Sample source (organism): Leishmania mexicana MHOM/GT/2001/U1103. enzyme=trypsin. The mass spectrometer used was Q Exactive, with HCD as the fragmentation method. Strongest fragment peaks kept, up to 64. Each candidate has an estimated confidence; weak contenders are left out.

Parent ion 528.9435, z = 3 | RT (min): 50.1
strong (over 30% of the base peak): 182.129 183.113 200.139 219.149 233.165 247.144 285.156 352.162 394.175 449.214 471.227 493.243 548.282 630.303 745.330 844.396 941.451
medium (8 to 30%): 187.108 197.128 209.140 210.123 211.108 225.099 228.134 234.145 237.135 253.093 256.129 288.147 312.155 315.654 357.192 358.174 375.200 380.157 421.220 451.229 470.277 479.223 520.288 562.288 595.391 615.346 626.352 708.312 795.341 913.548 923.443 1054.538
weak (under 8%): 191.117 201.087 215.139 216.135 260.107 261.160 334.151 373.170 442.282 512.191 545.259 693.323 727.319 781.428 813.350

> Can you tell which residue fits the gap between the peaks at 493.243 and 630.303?
Between the peaks lies a gap of 137.060, matching histidine (H), for which the residue mass is 137.059.

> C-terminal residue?
Lysine, K.

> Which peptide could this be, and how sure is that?
GVQVFLPVDHVC(cam)SK
Certainty: firm

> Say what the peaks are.
y2 234.145, y3 394.175, y4 493.243, y5 630.303, y5++ 315.654, y6 745.330, y6++ 373.170, y7 844.396, y8 941.451, y8++ 471.227, y9 1054.538, b3 285.156, y2-H2O 216.135, y6-H2O 727.319, y8-H2O 923.443, internal-PVD 312.155, internal-VDH 352.162, internal-QVF 375.200, internal-PVDH 449.214, internal-VDHV 451.229, internal-DHVC(cam) 512.191, internal-PVDHV 548.282, internal-PVDHVC(cam) 708.312

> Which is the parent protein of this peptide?
Phosphoglycerate kinase (LMXM_20_0100, E9AUF0), residues 276 to 289 (shared; other genes: 1).

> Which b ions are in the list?
b3.

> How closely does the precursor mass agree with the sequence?
Compared with the calculated m/z (528.9449), the error amounts to -2.7 ppm.